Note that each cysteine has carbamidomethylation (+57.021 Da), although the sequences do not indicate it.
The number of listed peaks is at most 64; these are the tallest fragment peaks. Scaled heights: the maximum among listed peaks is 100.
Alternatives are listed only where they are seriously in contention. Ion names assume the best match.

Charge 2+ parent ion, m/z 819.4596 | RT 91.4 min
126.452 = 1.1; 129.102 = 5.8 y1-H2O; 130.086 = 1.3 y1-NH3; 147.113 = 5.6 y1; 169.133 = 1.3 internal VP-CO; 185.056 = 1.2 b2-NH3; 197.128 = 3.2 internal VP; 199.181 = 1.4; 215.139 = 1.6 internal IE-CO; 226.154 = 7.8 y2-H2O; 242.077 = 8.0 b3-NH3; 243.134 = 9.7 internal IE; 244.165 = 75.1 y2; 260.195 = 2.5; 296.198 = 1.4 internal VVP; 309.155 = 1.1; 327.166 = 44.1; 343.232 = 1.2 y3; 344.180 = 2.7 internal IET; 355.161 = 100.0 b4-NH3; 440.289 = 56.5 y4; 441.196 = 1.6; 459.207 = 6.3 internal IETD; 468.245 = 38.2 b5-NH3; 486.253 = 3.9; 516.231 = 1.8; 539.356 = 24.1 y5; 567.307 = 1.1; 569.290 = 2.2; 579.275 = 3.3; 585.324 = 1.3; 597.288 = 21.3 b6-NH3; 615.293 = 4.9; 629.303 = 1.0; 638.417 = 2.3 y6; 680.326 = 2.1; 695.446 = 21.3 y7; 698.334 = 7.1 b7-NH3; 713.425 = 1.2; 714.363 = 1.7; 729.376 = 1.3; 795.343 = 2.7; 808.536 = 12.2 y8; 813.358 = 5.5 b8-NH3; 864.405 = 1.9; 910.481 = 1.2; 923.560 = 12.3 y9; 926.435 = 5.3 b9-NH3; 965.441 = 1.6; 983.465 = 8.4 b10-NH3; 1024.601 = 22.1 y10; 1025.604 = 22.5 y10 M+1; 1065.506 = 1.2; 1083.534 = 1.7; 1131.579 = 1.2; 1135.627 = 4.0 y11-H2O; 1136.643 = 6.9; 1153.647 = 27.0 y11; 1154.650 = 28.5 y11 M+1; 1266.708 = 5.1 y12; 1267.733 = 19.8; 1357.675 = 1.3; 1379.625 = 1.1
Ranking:
1. SNGIIETDLGVVPVPK	high, 95%
Formula: C73H124N18O24
Backbone bonds with an ion: 12 of 15
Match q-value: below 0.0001
Protein match: 5'-deoxynucleotidase (SMACR_01136, A0A8S8ZU13)
Position in protein: 12-27
Precursor neutral mass: 1636.905 Da

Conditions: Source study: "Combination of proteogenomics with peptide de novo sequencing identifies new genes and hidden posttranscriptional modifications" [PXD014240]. Sample source (organism): Sordaria macrospora. The digest was prepared with trypsin.